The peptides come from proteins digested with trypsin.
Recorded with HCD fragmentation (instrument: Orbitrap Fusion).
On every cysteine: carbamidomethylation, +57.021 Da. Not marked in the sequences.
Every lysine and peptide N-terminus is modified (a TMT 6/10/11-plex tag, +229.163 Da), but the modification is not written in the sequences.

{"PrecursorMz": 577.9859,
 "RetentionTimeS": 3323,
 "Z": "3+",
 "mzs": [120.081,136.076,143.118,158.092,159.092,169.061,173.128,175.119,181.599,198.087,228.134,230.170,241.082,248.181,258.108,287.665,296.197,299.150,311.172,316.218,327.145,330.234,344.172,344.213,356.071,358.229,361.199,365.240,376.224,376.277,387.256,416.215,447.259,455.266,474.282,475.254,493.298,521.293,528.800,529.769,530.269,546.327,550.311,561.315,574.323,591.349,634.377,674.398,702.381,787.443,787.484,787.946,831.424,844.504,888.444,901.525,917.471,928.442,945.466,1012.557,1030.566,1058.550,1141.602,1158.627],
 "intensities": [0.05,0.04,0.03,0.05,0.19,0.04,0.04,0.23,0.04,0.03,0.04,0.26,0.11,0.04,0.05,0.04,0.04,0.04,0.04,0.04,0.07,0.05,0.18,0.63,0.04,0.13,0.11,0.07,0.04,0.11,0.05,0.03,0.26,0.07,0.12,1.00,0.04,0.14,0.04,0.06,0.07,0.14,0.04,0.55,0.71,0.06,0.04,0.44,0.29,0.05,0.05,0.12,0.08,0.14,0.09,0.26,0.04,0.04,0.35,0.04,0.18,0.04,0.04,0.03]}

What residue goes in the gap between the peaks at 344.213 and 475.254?
The match is methionine (M): gap 131.041, residue mass 131.040.

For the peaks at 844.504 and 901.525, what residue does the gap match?
Observed difference: 57.021. Matching residue: glycine (G). Residue mass: 57.021.

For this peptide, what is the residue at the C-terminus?
Arginine, i.e. R.

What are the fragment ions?
175.119 [y(1)]; 361.199 [y(2)]; 474.282 [y(3)]; 561.315 [y(4)]; 674.398 [y(5)]; 787.484 [y(6)]; 844.504 [y(7)]; 901.525 [y(8)]; 1030.566 [y(9)]; 1158.627 [y(10)]; 344.213 [b(1)]; 475.254 [b(2)]; 574.323 [b(3)]; 702.381 [b(4)]; 831.424 [b(5)]; 888.444 [b(6)]; 945.466 [b(7)]; 1058.550 [b(8)]; 158.092 [y(1)-NH3]; 344.172 [y(2)-NH3]; 1012.557 [y(9)-H2O]; 1141.602 [y(10)-NH3]; 928.442 [b(7)-NH3]; 316.218 [a(1)]; 447.259 [a(2)]; 546.327 [a(3)]; 917.471 [a(7)]; 228.134 [internal-VQ]; 258.108 [internal-QE]; 159.092 [imm W]; 230.170 [tag ion]

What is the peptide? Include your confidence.
NMVQEGGLLSLWR - 0.99

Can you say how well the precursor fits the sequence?
The expected m/z is 577.9853, making the error +1.0 ppm.

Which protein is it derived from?
Mitochondrial adenyl nucleotide antiporter SLC25A23 (Slc25a23, M0R4V4), residues 230 to 242.